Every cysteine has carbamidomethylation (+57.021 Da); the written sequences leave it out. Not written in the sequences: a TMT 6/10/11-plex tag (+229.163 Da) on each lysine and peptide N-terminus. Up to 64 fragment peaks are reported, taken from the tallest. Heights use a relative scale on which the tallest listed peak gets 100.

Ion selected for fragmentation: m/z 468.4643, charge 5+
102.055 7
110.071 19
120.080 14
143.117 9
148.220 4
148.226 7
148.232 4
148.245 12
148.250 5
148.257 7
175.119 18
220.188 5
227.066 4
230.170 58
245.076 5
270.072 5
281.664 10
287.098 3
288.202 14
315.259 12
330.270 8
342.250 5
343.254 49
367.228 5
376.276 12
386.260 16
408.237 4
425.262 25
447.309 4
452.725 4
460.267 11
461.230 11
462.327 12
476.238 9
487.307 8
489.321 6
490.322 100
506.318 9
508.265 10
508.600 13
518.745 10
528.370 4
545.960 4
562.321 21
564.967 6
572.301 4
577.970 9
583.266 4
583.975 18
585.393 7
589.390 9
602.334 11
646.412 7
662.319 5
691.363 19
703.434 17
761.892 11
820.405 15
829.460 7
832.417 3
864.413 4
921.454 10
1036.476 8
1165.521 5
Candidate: LFVGGIKEDTEEHHLR
Reliability: 50%
Lower-ranked matches: IFVGGIKEDTEEHHLR - 50%
Leucine and isoleucine cannot be told apart here.
Observed mass: 2337.285 Da
Interpreted peaks (best match): 175.119 [y1]; 288.202 [y2]; 425.262 [y3]; 562.321 [y4]; 281.664 [y4^2+]; 691.363 [y5]; 820.405 [y6]; 921.454 [y7]; 461.230 [y7^2+]; 1036.476 [y8]; 518.745 [y8^2+]; 1165.521 [y9]; 583.266 [y9^2+]; 761.892 [y10^2+]; 508.265 [y10^3+]; 545.960 [y11^3+]; 564.967 [y12^3+]; 583.975 [y13^3+]; 343.254 [b1]; 490.322 [b2]; 589.390 [b3]; 646.412 [b4]; 703.434 [b5]; 408.237 [y3-NH3]; 315.259 [a1]; 462.327 [a2]; 227.066 [internal ED-H2O]; 245.076 [internal ED]; 487.307 [internal KE]; 528.370 [internal GIK]; 585.393 [internal GGIK]; 602.334 [internal KED]; 102.055 [imm. E]; 110.071 [imm. H]; 120.080 [imm. F]; 230.170 [whole tag]; 508.600 [y10^3+ M+1]

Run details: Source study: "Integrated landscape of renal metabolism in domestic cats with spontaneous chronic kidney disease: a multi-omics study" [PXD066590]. The material is from Felis catus. Conditions of this sample: material: kidney medulla. Peptides were produced with trypsin as the protease. Spectrometer: Orbitrap Fusion Lumos.